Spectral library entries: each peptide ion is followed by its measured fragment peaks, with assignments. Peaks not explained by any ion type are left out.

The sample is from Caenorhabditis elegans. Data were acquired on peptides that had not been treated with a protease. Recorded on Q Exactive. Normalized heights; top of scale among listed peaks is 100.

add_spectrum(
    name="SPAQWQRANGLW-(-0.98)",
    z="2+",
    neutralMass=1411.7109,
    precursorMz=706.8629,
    peakList=[(101.071, 5, "imm Q"), (157.096, 5, "a2"), (159.090, 44, "imm W"), (185.091, 7, "b2"), (204.111, 21, "y1"), (228.132, 11, "a3"), (256.126, 6, "b3"), (384.182, 9, "b4"), (843.449, 8, "y7"), (1029.528, 16, "y8"), (1079.496, 7, "b10-NH3"), (1096.508, 45, "b10"), (1191.574, 11, "b11-H2O"), (1192.560, 11, "b11-NH3"), (1209.599, 100, "b11")]
)
Confidence: secure, 99%